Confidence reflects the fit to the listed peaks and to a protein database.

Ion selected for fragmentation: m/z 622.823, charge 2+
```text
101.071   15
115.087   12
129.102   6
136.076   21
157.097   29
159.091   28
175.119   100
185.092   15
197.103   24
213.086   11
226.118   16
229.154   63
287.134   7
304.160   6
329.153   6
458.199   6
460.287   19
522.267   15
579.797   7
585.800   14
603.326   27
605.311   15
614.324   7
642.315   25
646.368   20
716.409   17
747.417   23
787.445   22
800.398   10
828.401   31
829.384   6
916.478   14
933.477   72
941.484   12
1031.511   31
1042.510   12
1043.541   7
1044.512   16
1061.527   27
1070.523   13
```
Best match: GRDEALWIER
Probability: 99%
Explained intensity: 47%
Fragment annotation: 175.119 -> y1 | 304.160 -> y2 | 603.326 -> y4 | 716.409 -> y5 | 787.445 -> y6 | 916.478 -> y7 | 1031.511 -> y8 | 329.153 -> b3 | 458.199 -> b4 | 642.315 -> b6 | 828.401 -> b7 | 941.484 -> b8 | 1070.523 -> b9 | 287.134 -> y2-NH3 | 585.800 -> y9-NH3 2+ | 197.103 -> b2-NH3 | 614.324 -> a6 | 159.091 -> imm(W)

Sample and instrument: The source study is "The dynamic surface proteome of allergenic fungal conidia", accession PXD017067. Proteins were subjected to digestion with trypsin. Run on Q Exactive.